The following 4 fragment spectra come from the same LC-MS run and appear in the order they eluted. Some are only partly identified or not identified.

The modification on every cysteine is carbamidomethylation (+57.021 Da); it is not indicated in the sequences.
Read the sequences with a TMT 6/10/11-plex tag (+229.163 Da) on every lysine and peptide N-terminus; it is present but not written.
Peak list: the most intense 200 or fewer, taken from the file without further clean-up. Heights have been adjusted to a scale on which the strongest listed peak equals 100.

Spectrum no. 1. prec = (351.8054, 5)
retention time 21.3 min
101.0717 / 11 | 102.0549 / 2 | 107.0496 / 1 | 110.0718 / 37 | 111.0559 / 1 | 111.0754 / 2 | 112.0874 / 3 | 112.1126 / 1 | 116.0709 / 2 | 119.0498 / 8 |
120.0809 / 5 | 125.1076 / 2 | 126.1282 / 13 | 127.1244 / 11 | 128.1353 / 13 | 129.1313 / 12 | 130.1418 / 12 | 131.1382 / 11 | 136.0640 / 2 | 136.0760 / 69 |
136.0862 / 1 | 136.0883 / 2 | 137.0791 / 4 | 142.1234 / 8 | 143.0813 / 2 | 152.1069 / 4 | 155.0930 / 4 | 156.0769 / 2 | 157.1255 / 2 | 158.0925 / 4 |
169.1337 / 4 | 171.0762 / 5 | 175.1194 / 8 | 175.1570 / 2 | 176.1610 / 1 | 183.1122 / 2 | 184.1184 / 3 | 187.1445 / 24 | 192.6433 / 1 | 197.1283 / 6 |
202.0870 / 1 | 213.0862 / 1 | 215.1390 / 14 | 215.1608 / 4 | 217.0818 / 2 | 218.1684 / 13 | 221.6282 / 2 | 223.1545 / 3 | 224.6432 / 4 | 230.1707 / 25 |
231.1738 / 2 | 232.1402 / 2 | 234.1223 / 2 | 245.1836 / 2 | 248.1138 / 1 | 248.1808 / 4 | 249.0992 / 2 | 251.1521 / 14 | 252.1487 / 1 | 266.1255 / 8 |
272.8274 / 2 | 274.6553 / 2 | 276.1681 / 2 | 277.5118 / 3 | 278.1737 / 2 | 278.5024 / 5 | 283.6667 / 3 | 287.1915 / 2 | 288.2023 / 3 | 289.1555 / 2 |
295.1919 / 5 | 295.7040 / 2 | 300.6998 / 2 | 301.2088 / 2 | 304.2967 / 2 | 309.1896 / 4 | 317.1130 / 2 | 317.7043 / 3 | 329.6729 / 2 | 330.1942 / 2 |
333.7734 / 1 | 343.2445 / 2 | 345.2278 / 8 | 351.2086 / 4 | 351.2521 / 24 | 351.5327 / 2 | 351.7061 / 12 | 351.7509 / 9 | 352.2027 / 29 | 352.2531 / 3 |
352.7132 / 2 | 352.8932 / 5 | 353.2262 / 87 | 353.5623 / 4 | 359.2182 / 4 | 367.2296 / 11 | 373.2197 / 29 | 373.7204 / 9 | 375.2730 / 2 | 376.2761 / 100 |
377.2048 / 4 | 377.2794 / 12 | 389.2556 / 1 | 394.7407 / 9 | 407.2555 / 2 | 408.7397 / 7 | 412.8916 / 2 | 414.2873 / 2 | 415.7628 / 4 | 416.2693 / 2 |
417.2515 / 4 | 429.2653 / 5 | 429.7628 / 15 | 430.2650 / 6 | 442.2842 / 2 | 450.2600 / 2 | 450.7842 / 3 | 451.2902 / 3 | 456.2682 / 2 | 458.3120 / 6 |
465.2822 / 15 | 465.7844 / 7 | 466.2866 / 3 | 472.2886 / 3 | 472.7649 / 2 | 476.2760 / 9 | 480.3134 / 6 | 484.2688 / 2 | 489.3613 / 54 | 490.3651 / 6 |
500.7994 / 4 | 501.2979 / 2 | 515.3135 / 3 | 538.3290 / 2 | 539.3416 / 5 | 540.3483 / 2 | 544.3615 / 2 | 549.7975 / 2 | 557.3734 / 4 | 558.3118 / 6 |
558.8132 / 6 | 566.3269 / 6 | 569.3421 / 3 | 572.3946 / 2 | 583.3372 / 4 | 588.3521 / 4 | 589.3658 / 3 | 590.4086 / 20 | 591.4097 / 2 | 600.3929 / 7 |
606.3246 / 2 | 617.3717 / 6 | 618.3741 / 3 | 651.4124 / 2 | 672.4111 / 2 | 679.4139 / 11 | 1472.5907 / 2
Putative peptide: HLHQLAADTYK - 99%
PTMs: only the fixed ones | Bond coverage: 10 of 10 | Protein match: Somatotropin (Gh1, P01244) | Specificity: one end was not made by the enzyme | Order not fixed by the main ion series: none
Ions assigned:
101.0717 Imm-Q
110.0718 Imm-H
111.0754 Imm-H+i
126.1282 tag reporter
127.1244 tag reporter
128.1353 tag reporter
129.1313 tag reporter
130.1418 tag reporter
131.1382 tag reporter
136.0760 Imm-Y
137.0791 Imm-Y+i
143.0813 int AA
184.1184 b1^2
217.0818 int DT
223.1545 int LH-28
230.1707 whole tag
231.1738 whole tag+i
251.1521 int LH
266.1255 int HQ
309.1896 b3^2
367.2296 b1
373.2197 b4^2
373.7204 b4^2+i
376.2761 y1
377.2794 y1+i
429.7628 b5^2
430.2650 b5^2+i
465.2822 b6^2
465.7844 b6^2+i
466.2866 b6^2+2i
480.3134 b2
500.7994 b7^2
501.2979 b7^2+i
539.3416 y2
540.3483 y2+i
549.7975 b8-17^2
558.3118 b8^2
558.8132 b8^2+i
617.3717 b3
618.3741 b3+i

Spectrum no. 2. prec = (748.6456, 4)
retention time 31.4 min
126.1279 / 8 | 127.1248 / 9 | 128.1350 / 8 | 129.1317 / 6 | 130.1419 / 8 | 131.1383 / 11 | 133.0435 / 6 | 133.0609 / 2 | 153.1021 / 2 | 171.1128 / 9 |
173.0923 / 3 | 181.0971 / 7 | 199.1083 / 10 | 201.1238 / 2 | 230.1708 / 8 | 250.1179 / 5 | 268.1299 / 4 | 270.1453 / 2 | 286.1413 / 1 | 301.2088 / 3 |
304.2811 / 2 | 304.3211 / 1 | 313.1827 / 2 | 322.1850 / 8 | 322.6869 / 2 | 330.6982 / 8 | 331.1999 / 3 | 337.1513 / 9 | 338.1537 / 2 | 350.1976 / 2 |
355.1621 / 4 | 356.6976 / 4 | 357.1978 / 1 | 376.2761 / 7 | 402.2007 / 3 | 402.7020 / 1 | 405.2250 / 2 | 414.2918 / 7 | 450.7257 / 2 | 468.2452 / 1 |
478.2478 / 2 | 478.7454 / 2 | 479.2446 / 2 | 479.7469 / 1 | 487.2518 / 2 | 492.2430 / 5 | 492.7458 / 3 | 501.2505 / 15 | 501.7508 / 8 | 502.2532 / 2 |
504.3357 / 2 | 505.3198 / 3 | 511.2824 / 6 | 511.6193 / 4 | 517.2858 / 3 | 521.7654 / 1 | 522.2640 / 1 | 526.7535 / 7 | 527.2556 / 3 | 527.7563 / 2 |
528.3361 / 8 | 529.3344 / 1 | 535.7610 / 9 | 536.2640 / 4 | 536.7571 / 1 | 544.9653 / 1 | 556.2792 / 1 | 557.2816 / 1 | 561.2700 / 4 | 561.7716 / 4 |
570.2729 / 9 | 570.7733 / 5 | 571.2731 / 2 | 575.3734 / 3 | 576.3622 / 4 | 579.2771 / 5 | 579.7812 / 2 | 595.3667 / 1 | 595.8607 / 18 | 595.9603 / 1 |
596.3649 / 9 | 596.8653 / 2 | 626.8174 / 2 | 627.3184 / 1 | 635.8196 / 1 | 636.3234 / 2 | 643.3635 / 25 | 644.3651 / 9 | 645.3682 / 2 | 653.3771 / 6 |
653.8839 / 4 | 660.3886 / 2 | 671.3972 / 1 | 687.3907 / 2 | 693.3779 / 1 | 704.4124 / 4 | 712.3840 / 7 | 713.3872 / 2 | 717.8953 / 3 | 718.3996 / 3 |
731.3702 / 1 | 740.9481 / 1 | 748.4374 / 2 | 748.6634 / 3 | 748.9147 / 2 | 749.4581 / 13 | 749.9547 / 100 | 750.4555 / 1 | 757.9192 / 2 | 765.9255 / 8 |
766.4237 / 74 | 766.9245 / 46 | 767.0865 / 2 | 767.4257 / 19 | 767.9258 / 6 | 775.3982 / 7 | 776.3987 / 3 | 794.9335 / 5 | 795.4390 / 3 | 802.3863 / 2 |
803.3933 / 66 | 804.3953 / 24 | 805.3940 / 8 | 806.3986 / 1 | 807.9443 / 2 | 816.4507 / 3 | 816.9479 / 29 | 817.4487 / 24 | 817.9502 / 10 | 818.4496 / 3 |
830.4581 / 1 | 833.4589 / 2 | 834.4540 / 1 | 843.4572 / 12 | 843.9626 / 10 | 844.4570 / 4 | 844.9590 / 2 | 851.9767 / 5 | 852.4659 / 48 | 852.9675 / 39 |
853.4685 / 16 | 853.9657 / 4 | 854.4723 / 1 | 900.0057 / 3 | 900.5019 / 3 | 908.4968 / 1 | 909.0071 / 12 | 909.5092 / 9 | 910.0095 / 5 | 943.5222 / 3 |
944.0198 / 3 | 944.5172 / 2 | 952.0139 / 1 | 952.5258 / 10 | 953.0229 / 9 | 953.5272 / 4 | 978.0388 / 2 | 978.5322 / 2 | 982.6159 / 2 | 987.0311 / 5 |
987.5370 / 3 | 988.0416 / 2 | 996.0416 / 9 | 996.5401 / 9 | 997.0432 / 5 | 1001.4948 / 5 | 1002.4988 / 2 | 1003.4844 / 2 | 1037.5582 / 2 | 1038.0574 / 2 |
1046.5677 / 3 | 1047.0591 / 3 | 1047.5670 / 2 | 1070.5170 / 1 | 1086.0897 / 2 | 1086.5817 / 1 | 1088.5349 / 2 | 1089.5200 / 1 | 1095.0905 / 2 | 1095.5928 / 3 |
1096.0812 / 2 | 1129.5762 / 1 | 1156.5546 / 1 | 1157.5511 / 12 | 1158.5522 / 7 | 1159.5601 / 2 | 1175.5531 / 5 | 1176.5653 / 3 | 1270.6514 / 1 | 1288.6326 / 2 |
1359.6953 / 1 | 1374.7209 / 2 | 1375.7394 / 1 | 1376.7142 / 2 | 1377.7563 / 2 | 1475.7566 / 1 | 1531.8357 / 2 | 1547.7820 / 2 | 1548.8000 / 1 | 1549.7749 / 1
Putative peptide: AINDCPTSSLATPEDKEQAQ(+0.98)K - 80%; else AINDCPTSSLATPEDKEQ(+0.98)AQK - 20%
Ions assigned for the first candidate:
126.1279 tag reporter
127.1248 tag reporter
128.1350 tag reporter
129.1317 tag reporter
130.1419 tag reporter
131.1383 tag reporter
133.0435 Imm-C(cam)
171.1128 int PT-28
173.0923 int AT
181.0971 int PT-18
199.1083 int PT
201.1238 int SL
230.1708 whole tag
268.1299 int PTS-18
270.1453 int ATP
286.1413 int PTS
301.2088 b1
376.2761 y1
414.2918 b2
505.3198 y2
511.2824 y9^3
511.6193 y9^3+i
528.3361 b3
529.3344 b3+i
544.9653 y10^3
576.3622 y3
595.8607 y6^2
596.3649 y6^2+i
596.8653 y6^2+2i
643.3635 b4
644.3651 b4+i
645.3682 b4+2i
653.3771 y7^2
653.8839 y7^2+i
687.3907 y4-17
704.4124 y4
717.8953 y8^2
718.3996 y8^2+i
766.4237 y9^2
766.9245 y9^2+i
767.4257 y9^2+2i
767.9258 y9^2+3i
775.3982 a5
776.3987 a5+i
803.3933 b5
804.3953 b5+i
805.3940 b5+2i
806.3986 b5+3i
807.9443 y10-18^2
816.9479 y10^2
817.4487 y10^2+i
817.9502 y10^2+2i
818.4496 y10^2+3i
833.4589 y5
843.4572 y11-18^2
843.9626 y11-18^2+i
844.4570 y11-18^2+2i
844.9590 y11-18^2+3i
852.4659 y11^2
852.9675 y11^2+i
853.4685 y11^2+2i
853.9657 y11^2+3i
900.0057 y12-18^2
900.5019 y12-18^2+i
909.0071 y12^2
909.5092 y12^2+i
910.0095 y12^2+2i
943.5222 y13-18^2
944.0198 y13-18^2+i
944.5172 y13-18^2+2i
952.5258 y13^2
953.0229 y13^2+i
953.5272 y13^2+2i
987.0311 y14-18^2
987.5370 y14-18^2+i
988.0416 y14-18^2+2i
996.0416 y14^2
996.5401 y14^2+i
997.0432 y14^2+2i
1001.4948 b7
1002.4988 b7+i
1037.5582 y15-18^2
1038.0574 y15-18^2+i
1046.5677 y15^2
1070.5170 b8-18
1086.0897 y16-18^2
1088.5349 b8
1095.0905 y16^2
1095.5928 y16^2+i
1157.5511 b9-18
1158.5522 b9-18+i
1159.5601 b9-18+2i
1175.5531 b9
1176.5653 b9+i
1288.6326 b10
1531.8357 y9

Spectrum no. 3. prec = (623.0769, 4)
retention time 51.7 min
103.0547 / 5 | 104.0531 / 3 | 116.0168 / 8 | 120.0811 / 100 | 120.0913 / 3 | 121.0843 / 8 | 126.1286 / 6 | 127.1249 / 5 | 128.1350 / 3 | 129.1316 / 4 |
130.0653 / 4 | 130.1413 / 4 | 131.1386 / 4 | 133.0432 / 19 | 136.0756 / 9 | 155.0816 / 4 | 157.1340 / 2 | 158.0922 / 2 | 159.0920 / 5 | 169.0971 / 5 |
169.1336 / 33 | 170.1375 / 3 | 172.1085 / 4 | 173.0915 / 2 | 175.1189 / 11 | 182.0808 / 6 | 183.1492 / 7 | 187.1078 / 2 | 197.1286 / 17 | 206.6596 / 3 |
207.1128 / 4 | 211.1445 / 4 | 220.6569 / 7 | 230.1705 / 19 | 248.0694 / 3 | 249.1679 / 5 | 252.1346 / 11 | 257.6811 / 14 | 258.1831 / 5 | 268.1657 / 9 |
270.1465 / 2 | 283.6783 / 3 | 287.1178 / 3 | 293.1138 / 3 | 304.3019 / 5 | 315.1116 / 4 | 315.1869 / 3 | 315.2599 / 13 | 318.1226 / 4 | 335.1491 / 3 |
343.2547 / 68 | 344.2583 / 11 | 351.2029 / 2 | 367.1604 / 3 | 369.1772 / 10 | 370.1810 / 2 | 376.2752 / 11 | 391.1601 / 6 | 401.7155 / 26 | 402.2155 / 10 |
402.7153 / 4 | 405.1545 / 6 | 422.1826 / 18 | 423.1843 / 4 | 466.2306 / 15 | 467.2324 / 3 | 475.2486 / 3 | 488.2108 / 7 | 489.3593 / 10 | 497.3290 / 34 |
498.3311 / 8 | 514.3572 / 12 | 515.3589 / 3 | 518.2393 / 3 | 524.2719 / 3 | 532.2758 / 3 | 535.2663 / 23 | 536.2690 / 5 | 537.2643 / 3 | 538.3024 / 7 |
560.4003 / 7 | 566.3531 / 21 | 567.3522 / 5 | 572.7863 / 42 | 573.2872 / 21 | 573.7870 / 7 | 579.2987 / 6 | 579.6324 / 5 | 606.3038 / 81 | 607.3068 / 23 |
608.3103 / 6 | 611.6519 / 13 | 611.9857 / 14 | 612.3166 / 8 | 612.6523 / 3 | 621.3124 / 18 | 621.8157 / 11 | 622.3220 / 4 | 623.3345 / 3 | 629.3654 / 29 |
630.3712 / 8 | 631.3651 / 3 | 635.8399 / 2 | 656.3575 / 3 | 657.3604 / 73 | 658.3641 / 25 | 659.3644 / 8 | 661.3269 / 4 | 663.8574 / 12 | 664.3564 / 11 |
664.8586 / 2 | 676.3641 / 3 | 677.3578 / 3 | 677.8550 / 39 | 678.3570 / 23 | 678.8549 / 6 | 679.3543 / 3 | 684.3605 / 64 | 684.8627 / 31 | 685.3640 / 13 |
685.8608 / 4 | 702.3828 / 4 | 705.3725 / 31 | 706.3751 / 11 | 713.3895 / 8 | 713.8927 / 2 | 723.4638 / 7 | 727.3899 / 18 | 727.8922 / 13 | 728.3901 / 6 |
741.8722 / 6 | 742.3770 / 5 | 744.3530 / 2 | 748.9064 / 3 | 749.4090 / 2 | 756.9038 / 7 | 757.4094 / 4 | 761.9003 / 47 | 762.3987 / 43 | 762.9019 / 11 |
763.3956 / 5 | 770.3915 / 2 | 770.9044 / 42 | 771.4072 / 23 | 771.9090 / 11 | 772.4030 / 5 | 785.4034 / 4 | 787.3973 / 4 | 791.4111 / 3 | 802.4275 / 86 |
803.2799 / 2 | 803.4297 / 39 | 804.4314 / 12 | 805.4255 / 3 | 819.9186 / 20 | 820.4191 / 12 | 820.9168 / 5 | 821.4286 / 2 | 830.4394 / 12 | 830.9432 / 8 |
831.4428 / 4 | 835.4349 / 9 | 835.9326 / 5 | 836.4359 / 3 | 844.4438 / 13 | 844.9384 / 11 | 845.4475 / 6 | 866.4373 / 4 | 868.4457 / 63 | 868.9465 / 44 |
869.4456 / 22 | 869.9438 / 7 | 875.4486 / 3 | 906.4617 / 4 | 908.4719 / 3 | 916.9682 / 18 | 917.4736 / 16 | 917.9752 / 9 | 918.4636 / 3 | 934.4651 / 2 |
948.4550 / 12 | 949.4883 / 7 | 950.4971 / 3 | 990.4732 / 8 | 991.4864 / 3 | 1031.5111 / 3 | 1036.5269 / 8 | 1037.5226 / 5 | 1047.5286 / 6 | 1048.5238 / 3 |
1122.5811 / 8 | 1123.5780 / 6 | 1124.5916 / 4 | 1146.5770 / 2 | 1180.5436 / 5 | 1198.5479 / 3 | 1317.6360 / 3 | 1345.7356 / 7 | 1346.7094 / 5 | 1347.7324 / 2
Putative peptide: unassigned

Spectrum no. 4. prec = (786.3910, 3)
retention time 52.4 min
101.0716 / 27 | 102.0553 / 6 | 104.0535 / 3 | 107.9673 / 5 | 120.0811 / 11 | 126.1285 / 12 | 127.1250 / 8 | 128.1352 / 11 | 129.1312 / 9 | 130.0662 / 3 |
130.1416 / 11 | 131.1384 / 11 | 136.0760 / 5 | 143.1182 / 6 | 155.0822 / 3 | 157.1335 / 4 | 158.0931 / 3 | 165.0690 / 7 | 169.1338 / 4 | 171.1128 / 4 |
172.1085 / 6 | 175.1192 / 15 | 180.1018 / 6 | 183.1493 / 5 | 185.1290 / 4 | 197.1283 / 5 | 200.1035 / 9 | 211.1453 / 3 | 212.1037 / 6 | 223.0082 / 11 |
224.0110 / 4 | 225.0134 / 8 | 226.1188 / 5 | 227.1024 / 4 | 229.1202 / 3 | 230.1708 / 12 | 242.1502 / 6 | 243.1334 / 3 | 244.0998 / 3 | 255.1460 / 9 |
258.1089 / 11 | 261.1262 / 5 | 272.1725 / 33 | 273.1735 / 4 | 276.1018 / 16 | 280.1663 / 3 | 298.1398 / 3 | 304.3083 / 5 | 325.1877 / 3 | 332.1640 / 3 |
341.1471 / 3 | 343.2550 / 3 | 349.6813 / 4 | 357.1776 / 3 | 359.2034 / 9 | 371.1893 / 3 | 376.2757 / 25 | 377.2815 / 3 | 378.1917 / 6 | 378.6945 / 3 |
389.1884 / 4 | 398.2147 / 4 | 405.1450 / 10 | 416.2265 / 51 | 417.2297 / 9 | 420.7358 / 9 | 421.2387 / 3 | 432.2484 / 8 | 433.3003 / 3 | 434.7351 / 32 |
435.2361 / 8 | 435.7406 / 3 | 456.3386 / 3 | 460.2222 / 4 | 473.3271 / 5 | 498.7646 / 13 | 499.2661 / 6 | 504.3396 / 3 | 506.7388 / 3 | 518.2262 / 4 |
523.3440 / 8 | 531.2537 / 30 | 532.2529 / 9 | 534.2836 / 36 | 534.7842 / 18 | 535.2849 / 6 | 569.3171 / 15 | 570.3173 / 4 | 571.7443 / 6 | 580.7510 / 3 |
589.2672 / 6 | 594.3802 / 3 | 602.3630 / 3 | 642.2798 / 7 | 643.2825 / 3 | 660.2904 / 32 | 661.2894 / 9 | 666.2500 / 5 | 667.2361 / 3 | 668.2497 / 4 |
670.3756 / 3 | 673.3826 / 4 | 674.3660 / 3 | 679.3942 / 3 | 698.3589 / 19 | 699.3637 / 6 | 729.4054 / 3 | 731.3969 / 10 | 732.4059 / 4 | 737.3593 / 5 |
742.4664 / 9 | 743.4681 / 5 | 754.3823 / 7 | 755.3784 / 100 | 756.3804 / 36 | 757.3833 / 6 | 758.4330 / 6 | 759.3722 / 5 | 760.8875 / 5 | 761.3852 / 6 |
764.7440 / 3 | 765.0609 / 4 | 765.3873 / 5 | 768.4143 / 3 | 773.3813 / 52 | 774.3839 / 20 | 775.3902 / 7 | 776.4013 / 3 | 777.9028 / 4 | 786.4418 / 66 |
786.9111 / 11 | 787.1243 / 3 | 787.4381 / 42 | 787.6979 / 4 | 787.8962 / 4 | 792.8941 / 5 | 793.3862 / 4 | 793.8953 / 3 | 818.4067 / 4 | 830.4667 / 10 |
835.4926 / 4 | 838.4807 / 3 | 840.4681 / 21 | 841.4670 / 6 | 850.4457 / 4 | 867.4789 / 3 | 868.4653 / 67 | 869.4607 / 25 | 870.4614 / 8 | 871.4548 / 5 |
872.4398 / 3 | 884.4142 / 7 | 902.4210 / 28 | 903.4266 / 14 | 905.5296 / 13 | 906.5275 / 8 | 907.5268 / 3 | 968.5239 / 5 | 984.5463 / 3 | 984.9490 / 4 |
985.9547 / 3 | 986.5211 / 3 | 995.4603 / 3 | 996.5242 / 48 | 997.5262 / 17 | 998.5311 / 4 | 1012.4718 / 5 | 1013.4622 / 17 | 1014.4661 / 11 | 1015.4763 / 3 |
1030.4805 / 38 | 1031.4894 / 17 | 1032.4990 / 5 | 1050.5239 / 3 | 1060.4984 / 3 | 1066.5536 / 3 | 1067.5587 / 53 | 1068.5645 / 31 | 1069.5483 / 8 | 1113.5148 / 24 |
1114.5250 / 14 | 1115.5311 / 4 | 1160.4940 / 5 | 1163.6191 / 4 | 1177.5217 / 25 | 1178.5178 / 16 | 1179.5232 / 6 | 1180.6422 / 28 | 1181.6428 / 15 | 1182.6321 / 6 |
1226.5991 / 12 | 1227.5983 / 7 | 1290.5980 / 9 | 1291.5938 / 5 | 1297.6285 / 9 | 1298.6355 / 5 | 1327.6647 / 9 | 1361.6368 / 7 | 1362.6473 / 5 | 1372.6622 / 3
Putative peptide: D(-18.01)LEEGIQALM(+15.99)QELEDGSPR - 55%; else DLE(-18.01)EGIQALM(+15.99)QELEDGSPR - 35%
Protein match: Somatotropin (Gh1, P01244)
Ions assigned for the first candidate:
101.0716 Imm-Q
102.0553 Imm-E
104.0535 Imm-M
126.1285 tag reporter
127.1250 tag reporter
128.1352 tag reporter
129.1312 tag reporter
130.1416 tag reporter
131.1384 tag reporter
143.1182 int GI-28
157.1335 int AL-28
158.0931 y1-17
171.1128 int GI
175.1192 y1
185.1290 int AL
200.1035 y4-17^2
230.1708 whole tag
242.1502 int IQ
243.1334 int LE
255.1460 y2-17
258.1089 int QE
261.1262 int LM(+15.99)
272.1725 y2
273.1735 y2+i
276.1018 int M(+15.99)Q
332.1640 int ALM(+15.99)
359.2034 y3
378.1917 y7-18^2
378.6945 y7-18^2+i
389.1884 int LM(+15.99)Q
398.2147 y4-18
405.1450 int M(+15.99)QE
416.2265 y4
417.2297 y4+i
460.2222 int QALM(+15.99)
506.7388 y9-18^2
518.2262 int LM(+15.99)QE
531.2537 y5
532.2529 y5+i
569.3171 b3
570.3173 b3+i
580.7510 y10-17^2
589.2672 y10^2
642.2798 y6-18
643.2825 y6-18+i
660.2904 y6
661.2894 y6+i
698.3589 b4
699.3637 b4+i
737.3593 b5-18
755.3784 b5
756.3804 b5+i
757.3833 b5+2i
765.0609 precursor-64^3
773.3813 y7
774.3839 y7+i
775.3902 y7+2i
792.8941 y14-18^2
793.3862 y14-17^2
840.4681 a6
841.4670 a6+i
850.4457 b6-18
868.4653 b6
869.4607 b6+i
870.4614 b6+2i
884.4142 y8-18
902.4210 y8
903.4266 y8+i
968.5239 a7
996.5242 b7
997.5262 b7+i
998.5311 b7+2i
1012.4718 y9-18
1013.4622 y9-17
1014.4661 y9-17+i
1015.4763 y9-17+2i
1030.4805 y9
1031.4894 y9+i
1032.4990 y9+2i
1050.5239 b8-17
1067.5587 b8
1068.5645 b8+i
1113.5148 y10-64
1114.5250 y10-64+i
1115.5311 y10-64+2i
1160.4940 y10-17
1163.6191 b9-17
1177.5217 y10
1178.5178 y10+i
1179.5232 y10+2i
1180.6422 b9
1181.6428 b9+i
1226.5991 y11-64
1227.5983 y11-64+i
1290.5980 y11
1291.5938 y11+i
1327.6647 b10
1361.6368 y12
1362.6473 y12+i

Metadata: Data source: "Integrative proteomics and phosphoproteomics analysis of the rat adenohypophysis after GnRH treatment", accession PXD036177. organism=Rattus norvegicus. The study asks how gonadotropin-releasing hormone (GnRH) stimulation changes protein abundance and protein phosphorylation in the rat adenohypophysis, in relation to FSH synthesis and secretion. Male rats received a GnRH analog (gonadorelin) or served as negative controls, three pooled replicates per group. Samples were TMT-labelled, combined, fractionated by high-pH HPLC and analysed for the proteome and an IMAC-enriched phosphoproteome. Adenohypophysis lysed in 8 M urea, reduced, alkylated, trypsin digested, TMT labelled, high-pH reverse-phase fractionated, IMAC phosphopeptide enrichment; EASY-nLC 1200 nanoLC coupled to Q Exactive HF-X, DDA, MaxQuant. Sample conditions: material: adenohypophysis; multiplexed conditions: negative control and GnRH (gonadorelin) treated. The enzyme used for digestion was trypsin. Peptide fragmentation: HCD.